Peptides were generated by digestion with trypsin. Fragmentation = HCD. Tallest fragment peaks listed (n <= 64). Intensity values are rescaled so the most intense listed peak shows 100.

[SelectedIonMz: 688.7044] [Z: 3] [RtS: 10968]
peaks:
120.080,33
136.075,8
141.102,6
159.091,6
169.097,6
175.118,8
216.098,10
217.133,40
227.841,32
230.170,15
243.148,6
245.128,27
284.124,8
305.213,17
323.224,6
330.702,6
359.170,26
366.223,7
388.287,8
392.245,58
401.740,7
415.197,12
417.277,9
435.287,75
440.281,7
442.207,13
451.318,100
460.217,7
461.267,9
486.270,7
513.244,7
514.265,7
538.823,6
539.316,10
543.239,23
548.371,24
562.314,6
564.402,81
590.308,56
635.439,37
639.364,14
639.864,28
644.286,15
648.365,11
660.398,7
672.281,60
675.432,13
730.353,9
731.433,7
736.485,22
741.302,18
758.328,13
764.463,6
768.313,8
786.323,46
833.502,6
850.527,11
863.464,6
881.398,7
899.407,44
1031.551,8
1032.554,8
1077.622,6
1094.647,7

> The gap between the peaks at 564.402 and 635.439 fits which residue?
The spacing of 71.037 matches alanine (A), whose residue mass is 71.037.

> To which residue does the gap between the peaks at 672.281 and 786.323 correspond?
The residue mass of asparagine (N) is 114.043, which matches the gap of 114.042.

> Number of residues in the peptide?
The peptide has 13 residues.

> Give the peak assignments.
451.318 [y1] | 564.402 [y2] | 635.439 [y3] | 736.485 [y4] | 850.527 [y5] | 1094.647 [y7] | 392.245 [b1] | 543.239 [b2] | 672.281 [b3] | 786.323 [b4] | 899.407 [b5] | 833.502 [y5-NH3] | 1077.622 [y7-NH3] | 538.823 [y7-H2O++] | 539.316 [y7-NH3++] | 768.313 [b4-H2O] | 881.398 [b5-H2O] | 644.286 [a3] | 758.328 [a4] | 141.102 [AP-CO internal] | 169.097 [AP internal] | 216.098 [NT internal] | 217.133 [PF-CO internal] | 245.128 [PF internal] | 359.170 [PFN internal] | 460.217 [PFNT internal] | 120.080 [immonium F] | 305.213 [intact tag]

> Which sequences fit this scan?
[TMTpro]-SC[Trioxidation]ENLAPFNTALK[TMTpro] [highly likely]

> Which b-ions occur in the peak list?
b1, b2, b3, b4 and b5.

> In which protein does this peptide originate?
Aminoacyl tRNA synthase complex-interacting multifunctional protein 2 (AIMP2, Q13155), residues 305 to 317.

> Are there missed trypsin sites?
None.

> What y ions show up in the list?
y1, y2, y3, y4, y5 and y7.